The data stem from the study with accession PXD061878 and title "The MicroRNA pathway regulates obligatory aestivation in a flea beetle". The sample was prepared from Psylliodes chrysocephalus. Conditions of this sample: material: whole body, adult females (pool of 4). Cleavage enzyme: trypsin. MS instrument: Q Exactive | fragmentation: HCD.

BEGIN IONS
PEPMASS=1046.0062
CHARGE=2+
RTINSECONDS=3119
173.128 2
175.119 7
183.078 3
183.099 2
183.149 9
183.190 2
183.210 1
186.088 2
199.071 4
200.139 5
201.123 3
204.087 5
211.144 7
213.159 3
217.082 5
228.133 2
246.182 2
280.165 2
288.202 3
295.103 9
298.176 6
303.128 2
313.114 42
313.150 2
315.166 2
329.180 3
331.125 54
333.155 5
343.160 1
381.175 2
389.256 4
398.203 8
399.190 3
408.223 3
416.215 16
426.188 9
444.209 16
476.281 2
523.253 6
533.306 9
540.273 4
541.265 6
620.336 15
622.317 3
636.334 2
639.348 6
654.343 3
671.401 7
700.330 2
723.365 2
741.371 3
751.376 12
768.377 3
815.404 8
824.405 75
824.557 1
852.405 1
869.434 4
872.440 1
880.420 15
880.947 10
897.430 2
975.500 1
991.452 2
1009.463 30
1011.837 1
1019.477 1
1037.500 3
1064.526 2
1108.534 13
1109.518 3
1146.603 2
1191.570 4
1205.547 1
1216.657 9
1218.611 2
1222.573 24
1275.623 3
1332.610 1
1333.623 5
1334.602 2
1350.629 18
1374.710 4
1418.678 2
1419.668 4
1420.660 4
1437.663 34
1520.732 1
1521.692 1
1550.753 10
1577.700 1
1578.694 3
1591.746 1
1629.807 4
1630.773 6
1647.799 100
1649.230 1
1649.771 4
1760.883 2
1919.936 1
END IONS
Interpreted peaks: 175.119 -> y1 +R, 288.202 -> y2 +L, 476.281 -> y4 +ST, 533.306 -> y5 +G, 620.336 -> y6 +S, 751.376 -> y7 +M, 880.420 -> y8 +E, 1009.463 -> y9 +E, 1108.534 -> y10 +V, 1222.573 -> y11 +N, 1350.629 -> y12 +Q, 1437.663 -> y13 +S, 1550.753 -> y14 +L, 1647.799 -> y15 +P, 824.405 -> y15(2+), 1760.883 -> y16 +L, 880.947 -> y16(2+), 217.082 -> b2 +ES, 331.125 -> b3 +N, 444.209 -> b4 +L, 541.265 -> b5 +P, 654.343 -> b6 +L, 741.371 -> b7 +S, 869.434 -> b8 +Q, 991.452 -> y9-H2O, 1205.547 -> y11-NH3, 1332.610 -> y12-H2O, 1630.773 -> y15-NH3, 815.404 -> y15-H2O(2+), 872.440 -> y16-NH3(2+), 199.071 -> b2-H2O, 313.114 -> b3-H2O, 523.253 -> b5-H2O, 636.334 -> b6-H2O, 723.365 -> b7-H2O, 852.405 -> b8-NH3, 303.128 -> a3, 416.215 -> a4, 1037.500 -> precursor-NH3(2+), 173.128 -> internal LS-CO, 183.149 -> internal LP-CO, 200.139 -> internal NL-CO, 201.123 -> internal LS, 211.144 -> internal LP, 228.133 -> internal NL, 280.165 -> internal PLS-H2O, 298.176 -> internal PLS, 315.166 -> internal SNL, 329.180 -> internal LSQ, 343.160 -> internal NVE, 540.273 -> internal PLSQN, 639.348 -> internal PLSQNV
Possible identities:
1. ESNLPLSQNVEEMSGSTLR	0.99
Mods: none
Molecular formula: C85H143N25O34S
Precursor mass error: +1.4 ppm
Cleavages seen: 16 of 18
Protein: Basement membrane-specific heparan sulfate proteoglycan core protein (PSYICH_LOCUS13547, A0A9P0D2X8)
Residues: 2871-2889
Measured neutral mass: 2089.998 Da
Residues whose order the peaks leave open: E1-S2, S16-T17